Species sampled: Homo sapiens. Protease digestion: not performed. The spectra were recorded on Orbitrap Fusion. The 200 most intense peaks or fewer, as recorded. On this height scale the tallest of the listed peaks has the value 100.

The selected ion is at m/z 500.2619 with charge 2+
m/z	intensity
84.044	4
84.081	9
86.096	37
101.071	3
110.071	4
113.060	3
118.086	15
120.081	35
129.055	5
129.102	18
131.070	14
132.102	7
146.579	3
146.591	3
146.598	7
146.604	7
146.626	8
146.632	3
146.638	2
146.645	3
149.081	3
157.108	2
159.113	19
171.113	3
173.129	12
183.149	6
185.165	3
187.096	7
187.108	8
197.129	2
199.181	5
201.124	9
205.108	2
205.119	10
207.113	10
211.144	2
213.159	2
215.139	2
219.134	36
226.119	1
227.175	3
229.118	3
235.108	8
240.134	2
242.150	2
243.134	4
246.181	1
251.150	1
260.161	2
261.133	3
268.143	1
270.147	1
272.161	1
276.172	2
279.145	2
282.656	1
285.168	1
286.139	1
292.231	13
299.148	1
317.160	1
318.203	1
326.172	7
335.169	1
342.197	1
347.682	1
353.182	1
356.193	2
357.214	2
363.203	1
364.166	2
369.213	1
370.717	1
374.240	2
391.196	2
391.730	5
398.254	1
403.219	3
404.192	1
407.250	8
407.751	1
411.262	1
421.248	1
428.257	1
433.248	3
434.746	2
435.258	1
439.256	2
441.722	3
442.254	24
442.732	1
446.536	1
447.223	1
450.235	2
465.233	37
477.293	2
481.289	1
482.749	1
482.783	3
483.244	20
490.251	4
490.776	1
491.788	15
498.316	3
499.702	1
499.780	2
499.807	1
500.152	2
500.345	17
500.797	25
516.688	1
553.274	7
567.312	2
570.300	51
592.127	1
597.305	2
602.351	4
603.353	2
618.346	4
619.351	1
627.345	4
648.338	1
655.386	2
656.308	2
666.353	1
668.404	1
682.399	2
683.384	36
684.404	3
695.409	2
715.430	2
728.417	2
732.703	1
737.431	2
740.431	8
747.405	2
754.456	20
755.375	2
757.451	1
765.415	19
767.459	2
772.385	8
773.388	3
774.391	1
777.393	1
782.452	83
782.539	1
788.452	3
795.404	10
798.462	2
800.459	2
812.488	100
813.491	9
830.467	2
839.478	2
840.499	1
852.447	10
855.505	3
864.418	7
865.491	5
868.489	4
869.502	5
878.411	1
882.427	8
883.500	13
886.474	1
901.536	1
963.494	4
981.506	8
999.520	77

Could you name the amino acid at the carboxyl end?
Valine [V].

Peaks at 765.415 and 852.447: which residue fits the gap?
Gap: 87.032 | Match: serine (S) | Residue mass: 87.032

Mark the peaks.
118.086,y1 +V
205.119,y2 +S
403.219,y4 +PT
490.251,y5 +S
618.346,y6 +K
765.415,y7 +F
852.447,y8 +S
235.108,b2 +FS
597.305,b5 +FKS
347.682,b6^2 +P
795.404,b7 +T
441.722,b8^2 +S
187.108,y2-18
747.405,y7-18
364.166,b3-18
777.393,b7-18
864.418,b8-18
207.113,a2
999.520,precursor
84.081,imm(K-17)
120.081,imm(F)
619.351,y6 isotope

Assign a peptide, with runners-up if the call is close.
FSFKSPTSV
How sure: very high, 99%
Alternatives: n/a

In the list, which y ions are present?
y1, y2, y4, y5, y6, y7 and y8.

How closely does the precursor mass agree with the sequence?
Since the calculated m/z is 500.2609, the error works out to +1.9 ppm.